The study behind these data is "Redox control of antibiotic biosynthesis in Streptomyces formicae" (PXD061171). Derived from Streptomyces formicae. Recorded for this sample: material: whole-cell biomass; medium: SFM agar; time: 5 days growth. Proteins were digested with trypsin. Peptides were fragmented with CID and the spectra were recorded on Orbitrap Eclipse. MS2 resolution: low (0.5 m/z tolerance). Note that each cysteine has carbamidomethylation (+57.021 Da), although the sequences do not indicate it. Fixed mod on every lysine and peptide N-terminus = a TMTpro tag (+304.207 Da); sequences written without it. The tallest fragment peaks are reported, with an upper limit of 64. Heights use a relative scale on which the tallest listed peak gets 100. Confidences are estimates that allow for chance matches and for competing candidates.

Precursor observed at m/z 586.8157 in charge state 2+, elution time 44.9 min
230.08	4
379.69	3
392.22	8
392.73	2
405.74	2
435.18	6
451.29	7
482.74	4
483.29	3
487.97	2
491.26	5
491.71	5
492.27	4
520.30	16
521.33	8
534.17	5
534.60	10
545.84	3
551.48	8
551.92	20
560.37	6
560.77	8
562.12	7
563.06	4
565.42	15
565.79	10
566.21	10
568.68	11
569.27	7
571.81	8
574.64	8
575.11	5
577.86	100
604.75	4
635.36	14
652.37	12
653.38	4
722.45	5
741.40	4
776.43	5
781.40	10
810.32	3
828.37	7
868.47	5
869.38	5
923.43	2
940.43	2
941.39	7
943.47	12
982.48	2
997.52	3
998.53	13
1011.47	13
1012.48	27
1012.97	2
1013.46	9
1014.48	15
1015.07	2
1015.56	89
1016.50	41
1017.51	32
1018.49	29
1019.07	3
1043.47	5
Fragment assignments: 392.22: b1 | 521.33: b2 | 560.37: b3-H2O | 577.86: p-H2O++ | 635.36: y6-NH3 | 652.37: y6 | 653.38: y6 M+1 | 741.40: b4 | 781.40: y7 | 810.32: b5-H2O | 828.37: b5 | 923.43: b6-H2O | 998.53: b7
Ranked matches:
1) SEGYSIGR: high, 99%
Modified residues: only the fixed ones; Theoretical neutral mass: 1171.6158 Da; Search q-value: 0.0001; Protein match: Butyryl-CoA dehydrogenase (KY5_2914c, A0A291Q8H4); Location: 196-203; Protein's organism: Streptomyces formicae; Precursor neutral mass: 1171.617 Da; Order not shown by the fragments: G3-Y4, I6-G7